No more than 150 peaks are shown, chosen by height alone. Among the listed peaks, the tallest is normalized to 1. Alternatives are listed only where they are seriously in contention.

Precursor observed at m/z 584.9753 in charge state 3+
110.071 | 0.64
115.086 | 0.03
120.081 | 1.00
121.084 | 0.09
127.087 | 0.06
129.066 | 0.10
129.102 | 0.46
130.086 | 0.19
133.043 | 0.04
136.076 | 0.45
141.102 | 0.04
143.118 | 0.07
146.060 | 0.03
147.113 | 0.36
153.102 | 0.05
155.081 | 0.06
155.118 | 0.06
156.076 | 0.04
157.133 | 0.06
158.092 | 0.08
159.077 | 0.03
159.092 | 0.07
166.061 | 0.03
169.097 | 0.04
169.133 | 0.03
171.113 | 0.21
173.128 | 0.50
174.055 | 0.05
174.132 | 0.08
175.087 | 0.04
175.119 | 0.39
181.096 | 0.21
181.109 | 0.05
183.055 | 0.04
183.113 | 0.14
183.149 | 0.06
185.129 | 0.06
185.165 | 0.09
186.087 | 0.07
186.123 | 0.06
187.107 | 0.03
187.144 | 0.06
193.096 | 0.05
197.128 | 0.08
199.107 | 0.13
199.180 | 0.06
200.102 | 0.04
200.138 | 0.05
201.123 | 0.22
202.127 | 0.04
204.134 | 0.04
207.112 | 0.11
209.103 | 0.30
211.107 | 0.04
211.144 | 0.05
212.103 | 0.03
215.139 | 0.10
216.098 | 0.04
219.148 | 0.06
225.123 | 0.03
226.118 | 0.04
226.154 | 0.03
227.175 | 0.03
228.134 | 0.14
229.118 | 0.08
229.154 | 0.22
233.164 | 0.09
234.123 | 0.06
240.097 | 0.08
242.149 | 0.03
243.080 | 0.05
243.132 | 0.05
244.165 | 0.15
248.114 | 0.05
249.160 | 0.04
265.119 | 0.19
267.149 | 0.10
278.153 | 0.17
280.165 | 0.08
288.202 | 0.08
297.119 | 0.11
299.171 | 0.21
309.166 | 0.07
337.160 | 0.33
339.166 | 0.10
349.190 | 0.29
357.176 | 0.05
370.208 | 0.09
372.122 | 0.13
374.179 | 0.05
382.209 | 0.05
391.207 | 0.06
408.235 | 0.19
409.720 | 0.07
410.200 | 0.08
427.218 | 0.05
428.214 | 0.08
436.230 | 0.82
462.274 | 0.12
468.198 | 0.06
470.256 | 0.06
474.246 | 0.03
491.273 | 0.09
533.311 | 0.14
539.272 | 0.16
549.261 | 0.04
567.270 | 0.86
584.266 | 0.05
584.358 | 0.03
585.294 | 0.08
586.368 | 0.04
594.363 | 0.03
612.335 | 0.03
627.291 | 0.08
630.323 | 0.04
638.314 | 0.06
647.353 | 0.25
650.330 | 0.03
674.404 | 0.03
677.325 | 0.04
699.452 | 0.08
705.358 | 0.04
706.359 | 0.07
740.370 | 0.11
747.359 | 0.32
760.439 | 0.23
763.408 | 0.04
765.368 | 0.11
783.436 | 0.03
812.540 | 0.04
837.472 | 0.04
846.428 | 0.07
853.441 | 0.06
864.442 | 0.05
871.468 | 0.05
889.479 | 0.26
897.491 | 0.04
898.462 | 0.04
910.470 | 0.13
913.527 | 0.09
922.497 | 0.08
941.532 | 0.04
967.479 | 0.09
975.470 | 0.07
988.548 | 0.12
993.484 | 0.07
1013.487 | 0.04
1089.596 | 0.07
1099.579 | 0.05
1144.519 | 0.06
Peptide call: HAGAVMPTVELNALAMK (prob. 0.99)
PTMs: none
Formula: C76H129N21O22S2
Calculated mass: 1751.9062 Da
Cleavages seen: 14 of 16
Neutral mass: 1751.904 Da
Peak annotations:
mz,ion
147.113,y1
278.153,y2
349.190,y3
462.274,y4
533.311,y5
647.353,y6
760.439,y7
889.479,y8
988.548,y9
1089.596,y10
209.103,b2
337.160,b4
436.230,b5
567.270,b6
765.368,b8
864.442,b9
993.484,b10
129.102,y1-18
130.086,y1-17
630.323,y6-17
871.468,y8-18
248.114,b3-18
549.261,b6-18
747.359,b8-18
374.179,b8-18^2
846.428,b9-18
975.470,b10-18
181.109,a2
309.166,a4
408.235,a5
539.272,a6
200.102,internal AGA
228.134,internal GAV
299.171,internal LNA
339.166,internal ELN-18
357.176,internal ELN
370.208,internal NALA
427.218,internal PTVE
428.214,internal ELNA
110.071,imm H

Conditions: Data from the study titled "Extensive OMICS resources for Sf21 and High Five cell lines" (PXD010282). Organisms in this study: Spodoptera frugiperda and Trichoplusia ni. Recorded for this sample: strain: Sf21; material: cells; extract: tryptic peptides, high pH reversed-phase prefractionated; method: MaxQuant Andromeda peak list, HCD FTMS. For digestion, trypsin was used. Fragment peaks have been charge-reduced to 1+ wherever their charge could be determined.